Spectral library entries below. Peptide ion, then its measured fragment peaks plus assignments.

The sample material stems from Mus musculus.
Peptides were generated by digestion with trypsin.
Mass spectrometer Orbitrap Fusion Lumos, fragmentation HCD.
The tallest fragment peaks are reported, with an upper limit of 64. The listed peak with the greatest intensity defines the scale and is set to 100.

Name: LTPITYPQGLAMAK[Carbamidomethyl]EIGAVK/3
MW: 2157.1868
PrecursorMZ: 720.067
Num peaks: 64
159.091 6
175.086 31
183.148 47
187.086 8
187.143 18 a2
211.143 26
215.138 15 b2
226.118 15
237.122 10
246.180 8 y2
283.139 7 internal PQG
294.180 19 b3-H2O
306.159 31
312.191 31 b3
334.154 18
341.217 8 internal IGAV
368.228 6
374.238 14 y4
379.196 10
381.212 6
396.223 8 internal PQGL
429.249 5
447.258 9
457.243 11
475.253 13 internal PITY
487.322 13 y5
616.363 17 y6
617.323 10
622.853 5 y12^2+
628.232 6
634.353 25
648.689 5 y18^3+
649.023 14
678.369 6 y13-NH3^2+
703.900 6
716.389 11
718.389 5
727.301 8
727.395 6
735.408 93 y14^2+
735.907 100 y14^2+ iso1
748.396 7
757.384 16
786.467 10
801.479 8 y7
815.456 8
816.939 17 y15^2+
817.440 21 y15^2+ iso1
857.505 19
867.462 21 y16^2+
870.467 6
872.516 12 y8
940.540 5
941.515 6
972.528 7 y18^2+
973.029 9 y18^2+ iso1
1003.555 15 y9
1004.549 17
1074.589 18 y10
1075.586 22 y10 iso1
1107.504 100
1244.695 18 y12
1469.807 23 y14
1470.805 25 y14 iso1
Match probability: 90%

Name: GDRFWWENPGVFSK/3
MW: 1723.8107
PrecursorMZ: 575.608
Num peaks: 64
147.112 5 y1
155.080 8 internal PG
159.091 46 W immonium
170.059 6
187.086 11
212.102 3 internal NP
216.133 3 y2-H2O
226.081 5
226.154 5
234.144 13 y2
235.071 3
254.149 18 internal PGV
269.123 5 internal NPG
271.122 6
288.133 3
317.657 18
317.680 38 y6^2+
322.673 5
329.155 10 b3
345.160 4
357.675 17
363.201 3 y3-H2O
368.191 4 internal NPGV
373.222 11
381.212 26 y3
388.186 3
388.688 3
401.216 8 internal PGVF
402.183 7
409.680 4
410.697 35
413.143 3
448.230 3 a4
460.255 3
475.216 3
476.223 9 b4
480.280 11 y4
488.248 7 internal PGVFS
493.248 4
498.233 3
506.262 4
537.301 26 y5
570.270 3
614.762 3 b10-NH3^2+
616.343 5 y6-H2O
634.305 14 a5
634.354 100 y6
662.302 48 b5
691.327 4
719.323 6
731.374 4 y7-NH3
748.396 20 y7
759.362 6
791.346 8
820.383 18 a6
848.374 40 b6
860.427 4
877.441 6 y8
945.388 4
949.427 12 a7
977.423 34 b7
994.450 8
1063.471 3 a8
1091.467 17 b8
Match probability: 99%